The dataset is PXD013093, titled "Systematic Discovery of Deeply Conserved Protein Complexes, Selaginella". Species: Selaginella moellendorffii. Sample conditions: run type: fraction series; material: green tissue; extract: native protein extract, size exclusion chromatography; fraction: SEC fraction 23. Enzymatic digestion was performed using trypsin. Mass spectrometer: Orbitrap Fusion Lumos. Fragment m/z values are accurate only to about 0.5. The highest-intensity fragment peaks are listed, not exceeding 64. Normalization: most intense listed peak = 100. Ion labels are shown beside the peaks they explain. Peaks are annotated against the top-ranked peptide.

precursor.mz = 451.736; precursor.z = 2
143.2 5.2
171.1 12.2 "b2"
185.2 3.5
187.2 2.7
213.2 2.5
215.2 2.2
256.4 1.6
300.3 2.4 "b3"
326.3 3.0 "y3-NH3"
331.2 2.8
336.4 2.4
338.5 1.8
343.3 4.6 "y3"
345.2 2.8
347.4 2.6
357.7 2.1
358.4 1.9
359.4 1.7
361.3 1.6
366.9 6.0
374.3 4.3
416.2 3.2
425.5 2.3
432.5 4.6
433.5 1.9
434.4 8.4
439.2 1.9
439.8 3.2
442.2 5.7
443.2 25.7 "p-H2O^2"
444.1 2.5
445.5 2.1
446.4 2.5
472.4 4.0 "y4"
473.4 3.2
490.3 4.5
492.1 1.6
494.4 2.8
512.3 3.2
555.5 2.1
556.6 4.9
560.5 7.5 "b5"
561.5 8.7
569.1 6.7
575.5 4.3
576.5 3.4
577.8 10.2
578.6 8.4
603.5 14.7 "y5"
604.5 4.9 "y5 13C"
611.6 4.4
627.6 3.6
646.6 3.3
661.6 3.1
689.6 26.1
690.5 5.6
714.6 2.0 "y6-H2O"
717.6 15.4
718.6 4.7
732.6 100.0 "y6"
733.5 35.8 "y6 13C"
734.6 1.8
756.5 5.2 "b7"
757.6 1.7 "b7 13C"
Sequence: AVEMEPVK (confidence 99%)
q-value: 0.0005 | Measured neutral mass: 901.457 Da | Stretches of unproven order: A1-V2, P6-V7